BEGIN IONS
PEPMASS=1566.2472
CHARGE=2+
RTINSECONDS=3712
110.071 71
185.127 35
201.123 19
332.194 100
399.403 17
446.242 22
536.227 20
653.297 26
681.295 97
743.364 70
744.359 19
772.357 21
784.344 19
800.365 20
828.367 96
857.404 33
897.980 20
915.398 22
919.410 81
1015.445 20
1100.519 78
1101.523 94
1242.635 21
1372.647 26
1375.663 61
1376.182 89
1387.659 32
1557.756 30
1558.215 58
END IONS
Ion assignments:
332.194,y2
681.295,b7
828.367,b8
1101.523,y10 iso1
1100.519,y10
110.071,Imm-H
743.364,y6
185.127,y1
857.404,y7
1387.659,y13
1557.756,precursor-NH3 2+
1372.647,b14
653.297,a7
446.242,y3
915.398,b9
800.365,a8
201.123,internal SL
First choice: TEQGGAHFSVSSLAEGSVTSVGSVNPAENFR(+10)
Assignment confidence: highly likely, 90%
Alternative assignments: n/a
PTMs: a heavy SILAC label on R31; Chemical formula: C126[13C]6H205N35[15N]4O49; Theoretical neutral mass: 3130.4831 Da; Error: -1.0 ppm; Cleavages seen: 11 of 30; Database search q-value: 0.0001; Measured neutral mass: 3130.480 Da

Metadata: In terms of species, the sample is from Homo sapiens. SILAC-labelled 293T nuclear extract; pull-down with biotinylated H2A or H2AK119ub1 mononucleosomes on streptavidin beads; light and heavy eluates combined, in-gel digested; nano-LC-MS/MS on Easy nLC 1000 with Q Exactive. Recorded for this sample: strain: HEK293T; material: nuclear extract pull-down; extract: mononucleosome pull-down, in-gel digest; bait: H2AK119ub1 mononucleosome and unmodified H2A mononucleosome mixed. Enzymatic digestion was performed using trypsin. Instrument used: Q Exactive. Fragmentation used: HCD.